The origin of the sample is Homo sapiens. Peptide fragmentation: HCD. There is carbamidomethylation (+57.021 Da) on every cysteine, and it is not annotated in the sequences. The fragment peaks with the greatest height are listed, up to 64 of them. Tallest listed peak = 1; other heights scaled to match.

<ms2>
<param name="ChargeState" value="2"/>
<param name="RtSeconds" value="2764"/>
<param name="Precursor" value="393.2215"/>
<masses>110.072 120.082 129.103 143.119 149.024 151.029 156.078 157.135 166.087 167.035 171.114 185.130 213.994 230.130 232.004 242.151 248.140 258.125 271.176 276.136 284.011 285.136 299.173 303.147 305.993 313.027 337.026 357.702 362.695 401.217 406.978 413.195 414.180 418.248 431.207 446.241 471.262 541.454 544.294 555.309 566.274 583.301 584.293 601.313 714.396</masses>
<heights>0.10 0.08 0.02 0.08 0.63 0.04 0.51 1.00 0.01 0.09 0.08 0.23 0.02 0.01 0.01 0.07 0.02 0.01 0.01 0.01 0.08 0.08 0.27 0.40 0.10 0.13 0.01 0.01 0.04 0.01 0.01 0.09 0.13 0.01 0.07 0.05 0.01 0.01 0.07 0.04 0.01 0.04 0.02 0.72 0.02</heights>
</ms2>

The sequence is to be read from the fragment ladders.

The neutral mass calculated from the precursor m/z 393.2215 and charge 2+ is 784.428 Da.

y ladder, read from the C-terminal end, beginning with water plus a proton (19.018):
y1 156.078: +137.060 = H
y2 303.147: +147.069 = F
y3 431.207: +128.060 = Q
y4 544.294: +113.087 = L/I
y5 601.313: +57.019 = G
y6 714.396: +113.083 = L/I
The gap from the last y ion to the whole peptide (MH+) is 71.04, which corresponds to A

Reading from the N-terminal end, the b series starts at a proton (1.007):
b2 185.130: +184.123 = a gap that fits A + L/I (order open)
b3 242.151: +57.021 = G

The spectrum matches ALGLQFH, whose calculated mass is 784.423 Da. Telling L from I takes more than these masses.

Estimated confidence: 99%
Peak annotations:
m/z 156.078: y1+
m/z 303.147: y2+
m/z 431.207: y3+
m/z 544.294: y4+
m/z 601.313: y5+
m/z 714.396: y6+
m/z 357.702: y6++
m/z 185.130: b2+
m/z 242.151: b3+
m/z 285.136: y2-H2O+
m/z 413.195: y3-H2O+
m/z 414.180: y3-NH3+
m/z 157.135: a2+
m/z 143.119: internal LG-CO
m/z 171.114: internal LG
m/z 248.140: internal QF-CO
m/z 276.136: internal QF
m/z 299.173: internal GLQ
m/z 446.241: internal GLQF
m/z 110.072: H immonium
m/z 120.082: F immonium